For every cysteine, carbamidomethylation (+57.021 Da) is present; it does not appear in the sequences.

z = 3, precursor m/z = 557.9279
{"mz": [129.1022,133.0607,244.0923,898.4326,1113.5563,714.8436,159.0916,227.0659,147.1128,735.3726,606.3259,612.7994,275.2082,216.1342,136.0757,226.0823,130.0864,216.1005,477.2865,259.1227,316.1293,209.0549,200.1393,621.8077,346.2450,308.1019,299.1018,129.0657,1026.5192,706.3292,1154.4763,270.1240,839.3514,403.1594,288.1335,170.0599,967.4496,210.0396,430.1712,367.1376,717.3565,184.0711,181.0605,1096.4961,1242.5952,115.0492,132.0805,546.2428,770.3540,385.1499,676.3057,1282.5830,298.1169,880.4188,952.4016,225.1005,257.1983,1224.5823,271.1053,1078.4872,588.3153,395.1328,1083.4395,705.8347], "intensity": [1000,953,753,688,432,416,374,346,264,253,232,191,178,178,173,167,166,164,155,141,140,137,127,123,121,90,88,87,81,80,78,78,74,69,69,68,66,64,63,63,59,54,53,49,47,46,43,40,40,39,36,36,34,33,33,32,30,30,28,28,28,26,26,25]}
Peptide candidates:
1. DQWESKYEEMAKK, high, 99%
Chemical formula: C73H110N18O25S
Precursor error: +0.5 ppm
Share of listed intensity explained: 75%
Bonds covered: 11 of 12
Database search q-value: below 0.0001
Protein's organism: Sordaria macrospora
Stretches of unproven order: D1-Q2
Assigned peaks: y1 (147.1128), y2 (275.2082), y3 (346.2450), y4 (477.2865), y5 (606.3259), y6 (735.3726), y7 (898.4326), y8 (1026.5192), y9 (1113.5563), y10 (1242.5952), y10^2 (621.8077), y11^2 (714.8436), b2 (244.0923), b3 (430.1712), y1-H2O (129.1022), y1-NH3 (130.0864), y2-H2O (257.1983), y5-H2O (588.3153), y6-H2O (717.3565), y7-H2O (880.4188), y10-H2O (1224.5823), y10-H2O^2 (612.7994), y11-H2O^2 (705.8347), y11-NH3^2 (706.3292), y12-NH3^2 (770.3540), b2-H2O (226.0823), b2-NH3 (227.0659), a2 (216.1005), int. AK (200.1393), int. SK (216.1342), int. WE-CO (288.1335), int. WE-H2O (298.1169), int. WE (316.1293), int. WES-H2O (385.1499), int. WES (403.1594), imm(Y) (136.0757), imm(W) (159.0916)

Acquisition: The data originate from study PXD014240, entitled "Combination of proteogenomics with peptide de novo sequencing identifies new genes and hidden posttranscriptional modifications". Sample species: Sordaria macrospora. Sample details: strain: R19027 (wild type); genotype: wild type; genome: PRJNA391581; material: mycelium; time: 7 days; medium: BMM liquid medium; method: trypsin digestion, pH 8. Peptides were produced with trypsin as the protease.